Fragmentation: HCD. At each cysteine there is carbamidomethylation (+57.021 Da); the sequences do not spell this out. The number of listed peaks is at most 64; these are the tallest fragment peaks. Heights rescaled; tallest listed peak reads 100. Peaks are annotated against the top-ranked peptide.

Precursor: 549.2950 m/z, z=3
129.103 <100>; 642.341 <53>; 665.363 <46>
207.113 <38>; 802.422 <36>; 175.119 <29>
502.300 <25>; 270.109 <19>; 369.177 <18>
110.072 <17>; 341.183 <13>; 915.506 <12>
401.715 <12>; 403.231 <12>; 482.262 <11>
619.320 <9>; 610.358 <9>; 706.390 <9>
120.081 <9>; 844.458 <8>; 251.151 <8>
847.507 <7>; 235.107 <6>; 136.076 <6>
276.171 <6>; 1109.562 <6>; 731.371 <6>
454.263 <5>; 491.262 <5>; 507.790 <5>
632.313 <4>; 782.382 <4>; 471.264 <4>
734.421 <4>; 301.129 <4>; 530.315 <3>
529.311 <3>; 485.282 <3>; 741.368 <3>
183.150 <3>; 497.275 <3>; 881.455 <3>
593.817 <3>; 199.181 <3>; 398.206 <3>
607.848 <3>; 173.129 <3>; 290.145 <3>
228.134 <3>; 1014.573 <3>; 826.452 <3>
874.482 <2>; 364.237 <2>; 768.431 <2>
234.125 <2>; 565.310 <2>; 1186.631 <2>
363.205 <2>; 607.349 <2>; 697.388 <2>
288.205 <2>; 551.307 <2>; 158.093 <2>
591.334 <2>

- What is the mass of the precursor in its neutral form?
  Evaluating 3 × (m/z − 1.00728) gives 1644.863 Da.

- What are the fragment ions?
  175.119 = y1 | 290.145 = y2 | 403.231 = y3 | 502.300 = y4 | 665.363 = y5 | 802.422 = y6 | 401.715 = y6^2 | 915.506 = y7 | 1014.573 = y8 | 507.790 = y8^2 | 565.310 = y9^2 | 1186.631 = y10 | 593.817 = y10^2 | 642.341 = y11^2 | 706.390 = y12^2 | 471.264 = y12^3 | 235.107 = b2 | 363.205 = b3 | 731.371 = b7 | 844.458 = b8 | 491.262 = b9^2 | 158.093 = y1-NH3 | 697.388 = y12-H2O^2 | 826.452 = b8-H2O | 482.262 = b9-H2O^2 | 207.113 = a2 | 251.151 = internal IH | 270.109 = internal PGD | 276.171 = internal FK | 301.129 = internal HY | 369.177 = internal PGDV | 398.206 = internal KPGD | 619.320 = internal PGDVIH | 110.072 = imm. H | 120.081 = imm. F | 136.076 = imm. Y

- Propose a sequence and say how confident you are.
  SFKPGDVIHYVLDR
P(correct): 99%
Runners-up: none